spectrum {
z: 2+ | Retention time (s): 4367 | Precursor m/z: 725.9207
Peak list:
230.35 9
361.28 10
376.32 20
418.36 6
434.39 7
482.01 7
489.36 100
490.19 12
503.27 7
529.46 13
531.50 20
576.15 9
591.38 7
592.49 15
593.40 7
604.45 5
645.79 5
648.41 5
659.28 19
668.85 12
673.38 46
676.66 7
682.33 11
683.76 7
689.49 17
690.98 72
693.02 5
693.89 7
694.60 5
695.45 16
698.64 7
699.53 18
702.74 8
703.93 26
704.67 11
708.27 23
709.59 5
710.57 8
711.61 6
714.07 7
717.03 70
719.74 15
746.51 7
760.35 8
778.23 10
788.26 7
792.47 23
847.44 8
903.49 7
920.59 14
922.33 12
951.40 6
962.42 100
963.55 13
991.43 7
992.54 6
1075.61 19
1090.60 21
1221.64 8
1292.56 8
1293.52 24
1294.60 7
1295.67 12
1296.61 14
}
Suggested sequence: [TMT6plex]-MGLQTSDIK[TMT6plex]
Posterior probability: 99%
PTMs: a TMT 6/10/11-plex tag on the N-terminus and a TMT 6/10/11-plex tag on K9; Precursor mass error: +0.1 ppm; Explained intensity: 47%; Bond coverage: 8 of 8; Measured neutral mass: 1449.827 Da
Annotated peaks:
  361.28 b1
  376.32 y1
  418.36 b2
  489.36 y2
  490.19 y2 M+1
  503.27 a3
  531.50 b3
  604.45 y3
  659.28 b4
  717.03 precursor-H2O 2+
  760.35 b5
  792.47 y5
  847.44 b6
  903.49 y6-NH3
  920.59 y6
  962.42 b7
  963.55 b7 M+1
  1075.61 b8
  1090.60 y8

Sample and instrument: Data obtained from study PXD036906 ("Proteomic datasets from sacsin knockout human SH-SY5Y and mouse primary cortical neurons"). The analysed material came from Mus musculus. Proteins were proteolysed with trypsin. Fragmentation was carried out by CID. The fragment scans are low resolution (about ±0.5 m/z).